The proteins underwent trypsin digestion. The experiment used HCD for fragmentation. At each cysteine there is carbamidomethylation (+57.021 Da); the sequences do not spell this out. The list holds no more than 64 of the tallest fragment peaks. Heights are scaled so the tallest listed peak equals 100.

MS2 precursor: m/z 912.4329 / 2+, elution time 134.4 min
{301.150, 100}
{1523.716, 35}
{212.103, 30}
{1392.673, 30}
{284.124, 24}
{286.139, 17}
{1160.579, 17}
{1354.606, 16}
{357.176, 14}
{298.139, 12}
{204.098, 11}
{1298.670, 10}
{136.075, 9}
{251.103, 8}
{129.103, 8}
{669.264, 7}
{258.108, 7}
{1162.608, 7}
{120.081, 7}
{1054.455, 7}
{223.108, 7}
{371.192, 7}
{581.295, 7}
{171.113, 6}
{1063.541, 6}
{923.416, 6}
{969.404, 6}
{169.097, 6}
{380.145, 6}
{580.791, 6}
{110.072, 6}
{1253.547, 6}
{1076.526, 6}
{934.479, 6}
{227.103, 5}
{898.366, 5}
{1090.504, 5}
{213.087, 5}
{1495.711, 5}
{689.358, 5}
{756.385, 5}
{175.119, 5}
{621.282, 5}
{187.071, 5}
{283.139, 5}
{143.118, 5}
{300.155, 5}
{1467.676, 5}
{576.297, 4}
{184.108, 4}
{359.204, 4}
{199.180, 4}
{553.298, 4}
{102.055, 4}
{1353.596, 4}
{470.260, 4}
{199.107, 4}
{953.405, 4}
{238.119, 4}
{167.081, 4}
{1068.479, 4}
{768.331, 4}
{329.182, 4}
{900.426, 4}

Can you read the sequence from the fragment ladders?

Precursor neutral mass is 1822.851 Da (m/z 912.4329, charge state 2+).

The y series is read from the C-terminus and starts from water plus a proton (19.018):
y2 204.098: +185.080 = a gap consistent with A + N, or G + Q
y3 301.150: +97.052 = P
y 898.366: +597.216 = unidentified residues
y 969.404: +71.038 = A
y 1068.479: +99.075 = V
y 1253.547: +185.068 = a gap consistent with A + N, or G + Q
y 1354.606: +101.059 = T
y 1467.676: +113.070 = L/I
Beyond the last y ion, up to the whole peptide (MH+): 356.18 = unidentified residues

b series, read from the N-terminus, starting from a proton (1.007):
b2 171.113: +170.106 = a gap consistent with A + V, or G + L/I
b3 286.139: +115.026 = D
b4 357.176: +71.037 = A
b5 470.260: +113.084 = L/I
b 756.385: +286.125 = unidentified residues
b 1063.541: +307.156 = unidentified residues
b 1162.608: +99.067 = V
b 1392.673: +230.065 = a gap consistent with D + D
b 1523.716: +131.043 = M
The last b ion falls 282.13 short of MH+ minus water, which corresponds to unidentified residues

Given the precursor mass, the b ion at 1063.541 and the y ion at 898.366 break bonds that are 137.04 apart: H

These steps get as far as [gap 170.106]DALT[gap 185.068]VAHV[gap 230.065]MP[gap 185.080], leaving the gaps open. Mass does not tell L from I, so L stands for either.

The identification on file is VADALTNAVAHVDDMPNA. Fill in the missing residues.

The gap of 170.106 is VA, calculated 170.106.
The gap of 185.068 is NA, calculated 185.080.
The gap of 230.065 is DD, calculated 230.054.
The gap of 185.080 is NA, calculated 185.080.
Its calculated mass is 1822.852 Da, and the precursor gives 1822.851.

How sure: almost certain
Peaks accounted for: y2 = 204.098, y3 = 301.150, y8 = 898.366, y9 = 969.404, y10 = 1068.479, y12 = 1253.547, y13 = 1354.606, y14 = 1467.676, b2 = 171.113, b3 = 286.139, b4 = 357.176, b5 = 470.260, b8 = 756.385, b11 = 1063.541, b12 = 1162.608, b14 = 1392.673, b15 = 1523.716, y2-17 = 187.071, y3-18 = 283.139, y3-17 = 284.124, b6-18 = 553.298, a2 = 143.118, a4 = 329.182, a15 = 1495.711, PN-28 internal = 184.108, PN internal = 212.103, ADA internal = 258.108, DAL internal = 300.155, ADAL internal = 371.192, immonium H = 110.072